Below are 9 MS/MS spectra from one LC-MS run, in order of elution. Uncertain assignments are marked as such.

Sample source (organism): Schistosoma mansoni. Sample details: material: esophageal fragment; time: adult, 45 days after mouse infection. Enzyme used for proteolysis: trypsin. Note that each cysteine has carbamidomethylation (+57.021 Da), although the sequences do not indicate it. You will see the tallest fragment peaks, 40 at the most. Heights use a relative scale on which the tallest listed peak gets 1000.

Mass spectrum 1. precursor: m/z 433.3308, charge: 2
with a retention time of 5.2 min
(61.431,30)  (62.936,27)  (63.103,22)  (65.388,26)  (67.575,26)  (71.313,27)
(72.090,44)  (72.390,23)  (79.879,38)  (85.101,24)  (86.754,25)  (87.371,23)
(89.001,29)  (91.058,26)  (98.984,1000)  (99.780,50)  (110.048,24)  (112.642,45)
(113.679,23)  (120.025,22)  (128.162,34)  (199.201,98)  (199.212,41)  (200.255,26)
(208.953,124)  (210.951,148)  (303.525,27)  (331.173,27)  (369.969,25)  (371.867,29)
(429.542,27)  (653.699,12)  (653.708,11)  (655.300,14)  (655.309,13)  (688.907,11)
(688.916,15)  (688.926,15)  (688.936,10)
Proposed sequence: unidentified
Measured neutral mass: 864.647 Da

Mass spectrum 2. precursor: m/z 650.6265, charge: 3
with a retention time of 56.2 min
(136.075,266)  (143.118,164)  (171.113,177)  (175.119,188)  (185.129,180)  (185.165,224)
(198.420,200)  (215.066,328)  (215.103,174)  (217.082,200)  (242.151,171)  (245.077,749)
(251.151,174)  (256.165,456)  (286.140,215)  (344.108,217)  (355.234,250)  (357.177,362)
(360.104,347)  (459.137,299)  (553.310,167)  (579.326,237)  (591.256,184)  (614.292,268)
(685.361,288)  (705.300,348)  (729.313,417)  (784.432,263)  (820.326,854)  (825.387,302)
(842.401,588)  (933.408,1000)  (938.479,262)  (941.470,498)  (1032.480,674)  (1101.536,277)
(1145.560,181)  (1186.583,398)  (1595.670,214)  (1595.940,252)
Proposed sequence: unassigned
Measured neutral mass: 1948.858 Da

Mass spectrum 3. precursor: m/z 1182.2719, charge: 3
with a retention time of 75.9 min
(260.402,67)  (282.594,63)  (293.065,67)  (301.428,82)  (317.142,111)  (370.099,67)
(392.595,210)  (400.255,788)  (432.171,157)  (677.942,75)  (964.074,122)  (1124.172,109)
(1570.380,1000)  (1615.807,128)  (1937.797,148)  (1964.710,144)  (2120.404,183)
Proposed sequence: TNTDIIGGFVAQHPISGINICSSNISYWVPGVK, low, 60%; alternatively something unlisted, low, 40%
Measured neutral mass: 3543.794 Da
Matched peaks: b3 (317.142), y4 (400.255), b4 (432.171)

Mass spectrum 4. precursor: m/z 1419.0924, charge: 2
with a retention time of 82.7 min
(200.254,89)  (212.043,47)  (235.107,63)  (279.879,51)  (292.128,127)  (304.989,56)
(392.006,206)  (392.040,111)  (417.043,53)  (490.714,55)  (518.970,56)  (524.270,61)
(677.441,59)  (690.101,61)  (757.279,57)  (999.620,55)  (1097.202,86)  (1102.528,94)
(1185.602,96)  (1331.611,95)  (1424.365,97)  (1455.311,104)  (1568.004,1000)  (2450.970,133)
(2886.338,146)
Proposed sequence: YQLDFNHLAGGDVDFEDDFNLDDY, low, 60%; alternatively something unlisted, low, 40%
Measured neutral mass: 2836.170 Da
Matched peaks: b2 (292.128), b9 (1102.528), b12 (1331.611)

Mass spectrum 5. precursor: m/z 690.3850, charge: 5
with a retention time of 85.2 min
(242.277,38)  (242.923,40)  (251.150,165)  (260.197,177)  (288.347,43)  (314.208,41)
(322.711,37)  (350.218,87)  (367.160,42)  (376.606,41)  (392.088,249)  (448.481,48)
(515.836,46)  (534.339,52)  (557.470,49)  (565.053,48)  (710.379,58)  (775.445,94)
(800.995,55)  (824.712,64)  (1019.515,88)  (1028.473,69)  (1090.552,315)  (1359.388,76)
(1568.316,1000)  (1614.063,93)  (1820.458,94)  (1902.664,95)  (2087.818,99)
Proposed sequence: no peptide assigned
Measured neutral mass: 3446.889 Da

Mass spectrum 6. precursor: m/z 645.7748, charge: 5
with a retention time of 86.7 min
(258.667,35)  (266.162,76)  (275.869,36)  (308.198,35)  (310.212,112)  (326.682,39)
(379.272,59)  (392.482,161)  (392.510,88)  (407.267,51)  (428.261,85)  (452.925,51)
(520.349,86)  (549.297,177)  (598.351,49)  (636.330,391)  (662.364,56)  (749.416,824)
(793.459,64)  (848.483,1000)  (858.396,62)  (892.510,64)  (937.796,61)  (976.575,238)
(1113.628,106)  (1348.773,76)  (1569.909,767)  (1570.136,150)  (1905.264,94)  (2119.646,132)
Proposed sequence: not identified
Measured neutral mass: 3223.838 Da

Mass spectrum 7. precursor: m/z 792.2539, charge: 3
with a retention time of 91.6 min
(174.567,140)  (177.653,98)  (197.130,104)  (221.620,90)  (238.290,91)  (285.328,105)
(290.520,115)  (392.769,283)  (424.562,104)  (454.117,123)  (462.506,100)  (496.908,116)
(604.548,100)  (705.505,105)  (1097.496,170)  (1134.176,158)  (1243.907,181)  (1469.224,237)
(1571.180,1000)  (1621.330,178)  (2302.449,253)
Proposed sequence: no confident match
Measured neutral mass: 2373.740 Da

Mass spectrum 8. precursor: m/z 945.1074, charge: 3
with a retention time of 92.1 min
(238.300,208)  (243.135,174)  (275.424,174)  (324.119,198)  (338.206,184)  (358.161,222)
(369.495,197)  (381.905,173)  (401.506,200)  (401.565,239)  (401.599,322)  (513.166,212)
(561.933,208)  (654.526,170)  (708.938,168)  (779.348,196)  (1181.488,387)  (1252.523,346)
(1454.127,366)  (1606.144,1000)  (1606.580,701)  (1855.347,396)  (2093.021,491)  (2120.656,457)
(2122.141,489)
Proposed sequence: none found
Measured neutral mass: 2832.300 Da

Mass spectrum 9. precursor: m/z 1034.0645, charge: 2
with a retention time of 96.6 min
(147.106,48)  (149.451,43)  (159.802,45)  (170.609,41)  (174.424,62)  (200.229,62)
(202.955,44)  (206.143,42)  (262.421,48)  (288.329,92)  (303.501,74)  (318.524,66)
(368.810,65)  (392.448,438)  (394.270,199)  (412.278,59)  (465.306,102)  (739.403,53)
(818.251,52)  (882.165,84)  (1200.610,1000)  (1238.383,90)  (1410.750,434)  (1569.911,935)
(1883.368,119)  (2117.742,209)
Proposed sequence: not identified
Measured neutral mass: 2066.114 Da